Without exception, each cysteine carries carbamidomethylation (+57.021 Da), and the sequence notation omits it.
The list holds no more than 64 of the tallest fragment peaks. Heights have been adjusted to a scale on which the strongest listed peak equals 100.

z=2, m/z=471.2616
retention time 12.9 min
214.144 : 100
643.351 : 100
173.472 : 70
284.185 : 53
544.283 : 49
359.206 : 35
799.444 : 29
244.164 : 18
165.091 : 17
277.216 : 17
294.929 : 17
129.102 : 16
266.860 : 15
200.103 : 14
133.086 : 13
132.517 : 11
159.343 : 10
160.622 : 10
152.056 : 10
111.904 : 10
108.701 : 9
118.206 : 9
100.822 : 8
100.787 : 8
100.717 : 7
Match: AAGVVANSPR
Conf.: 99%
PTMs: none; Calculated monoisotopic mass: 940.5090 Da; Precursor error: -0.4 ppm; Share of listed intensity explained: 35%; Backbone bonds with an ion: 5 of 9; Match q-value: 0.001; From protein: 60S ribosomal protein L28/L44 (rpl44, B6JWF0); Position in protein: 53-62; Precursor neutral mass: 940.509 Da; Residues the ladder does not order: A6-N7, S8-R10
Peak annotations: b(3) (200.103); y(3) (359.206); y(5) (544.283); y(6) (643.351); y(8) (799.444)

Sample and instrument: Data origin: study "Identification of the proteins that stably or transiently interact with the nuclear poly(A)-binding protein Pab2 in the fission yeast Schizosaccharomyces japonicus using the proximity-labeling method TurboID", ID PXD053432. The material is from Schizosaccharomyces japonicus. Sample conditions: material: vegetative cells; genotype: Pab2-TurboID fusion; treatment: bait: Pab2-TurboID proximity labeling; extract: streptavidin enrichment of biotinylated proteins. The peptides come from proteins digested with trypsin. Measured on Orbitrap Fusion (HCD).